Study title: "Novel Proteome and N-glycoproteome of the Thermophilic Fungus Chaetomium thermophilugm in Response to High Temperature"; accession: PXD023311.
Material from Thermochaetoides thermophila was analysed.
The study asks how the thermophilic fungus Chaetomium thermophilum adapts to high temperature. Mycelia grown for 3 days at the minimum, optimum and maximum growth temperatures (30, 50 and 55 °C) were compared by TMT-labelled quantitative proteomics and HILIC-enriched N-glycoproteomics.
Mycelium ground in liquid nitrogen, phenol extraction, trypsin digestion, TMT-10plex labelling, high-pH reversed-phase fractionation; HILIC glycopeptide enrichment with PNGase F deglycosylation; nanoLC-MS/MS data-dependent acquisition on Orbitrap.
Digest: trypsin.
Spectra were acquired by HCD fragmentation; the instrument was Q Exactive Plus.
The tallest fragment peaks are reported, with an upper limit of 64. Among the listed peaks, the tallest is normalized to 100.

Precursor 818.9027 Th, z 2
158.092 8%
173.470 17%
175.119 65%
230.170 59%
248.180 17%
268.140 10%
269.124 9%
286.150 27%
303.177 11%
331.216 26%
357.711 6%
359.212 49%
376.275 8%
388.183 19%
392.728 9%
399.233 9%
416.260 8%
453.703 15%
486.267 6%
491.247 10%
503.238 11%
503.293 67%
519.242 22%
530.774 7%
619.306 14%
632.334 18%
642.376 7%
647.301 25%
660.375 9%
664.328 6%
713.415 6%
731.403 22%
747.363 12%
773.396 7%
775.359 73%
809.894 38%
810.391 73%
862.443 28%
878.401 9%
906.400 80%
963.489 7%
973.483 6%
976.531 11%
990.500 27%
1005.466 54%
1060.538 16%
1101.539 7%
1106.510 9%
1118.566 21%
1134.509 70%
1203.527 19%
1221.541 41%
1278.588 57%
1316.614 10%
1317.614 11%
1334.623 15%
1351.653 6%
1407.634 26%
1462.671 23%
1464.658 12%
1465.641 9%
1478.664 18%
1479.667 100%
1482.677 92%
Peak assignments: 158.09 -> y1-17 | 175.12 -> y1 | 230.17 -> cleaved tag | 286.15 -> y2-17 | 303.18 -> y2 | 331.22 -> a1 | 359.21 -> b1 | 399.23 -> y3-17 | 416.26 -> y3 | 486.27 -> y4-17 | 491.25 -> a2 | 503.29 -> y4 | 519.24 -> b2 | 619.31 -> a3 | 632.33 -> y5 | 647.30 -> b3 | 731.40 -> y6 | 747.36 -> a4 | 775.36 -> b4 | 809.89 -> p-18^2 | 810.39 -> p-17^2 | 862.44 -> y7 | 878.40 -> a5 | 906.40 -> b5 | 973.48 -> y8-17 | 990.50 -> y8 | 1005.47 -> b6 | 1101.54 -> y9-17 | 1106.51 -> a7 | 1118.57 -> y9 | 1134.51 -> b7 | 1203.53 -> b8-18 | 1221.54 -> b8 | 1278.59 -> y10 | 1316.61 -> b9-18 | 1317.61 -> b9-18 M+1 | 1334.62 -> b9 | 1462.67 -> b10
ID: (tmt)-EC(cam)QQMVESLQR (high, 99%)
Modified residues: a TMT 6/10/11-plex tag on the N-terminus and carbamidomethylation on C2
Elemental formula: C63[13C]4H114N19[15N]O23S2
Precursor mass error: -0.2 ppm
Protein's organism: Chaetomium thermophilum
Residues whose order the peaks leave open: none